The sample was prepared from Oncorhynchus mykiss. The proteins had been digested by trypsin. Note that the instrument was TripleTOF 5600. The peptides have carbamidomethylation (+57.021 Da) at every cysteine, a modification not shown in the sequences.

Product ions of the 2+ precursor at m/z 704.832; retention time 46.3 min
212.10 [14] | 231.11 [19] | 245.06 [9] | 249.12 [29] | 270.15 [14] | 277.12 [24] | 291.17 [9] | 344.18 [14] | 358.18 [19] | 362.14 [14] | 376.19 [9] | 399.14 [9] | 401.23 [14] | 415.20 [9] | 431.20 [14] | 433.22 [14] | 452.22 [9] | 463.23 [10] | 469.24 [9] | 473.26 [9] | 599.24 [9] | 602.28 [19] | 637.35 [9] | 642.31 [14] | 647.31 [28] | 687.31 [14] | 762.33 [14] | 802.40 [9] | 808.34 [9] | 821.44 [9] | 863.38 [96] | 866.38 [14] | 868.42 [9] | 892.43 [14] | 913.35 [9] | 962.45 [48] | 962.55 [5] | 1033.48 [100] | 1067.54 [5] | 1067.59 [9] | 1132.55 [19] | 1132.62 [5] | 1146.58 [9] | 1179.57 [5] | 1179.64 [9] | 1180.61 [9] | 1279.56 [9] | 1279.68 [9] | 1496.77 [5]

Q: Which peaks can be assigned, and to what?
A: a2 249.12 | b2 277.12 | b3-H2O 358.18 | b3 376.19 | y3-H2O 415.20 | y5 647.31 | y6 762.33 | y7 863.38 | y8 962.45 | y9 1033.48 | y10 1132.55

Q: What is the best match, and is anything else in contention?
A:
1. EFVAVTDVDEER (secure)

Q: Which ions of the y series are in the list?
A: y5, y6, y7, y8, y9 and y10.

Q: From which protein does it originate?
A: NSFL1 cofactor p47 (LOC110532253, A0A8C7P642), residues 10 to 21; number of other genes with the same peptide: 3.

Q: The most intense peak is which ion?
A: m/z 1033.48 is y9: the last 9 residues (AVTDVDEER), charge 1+.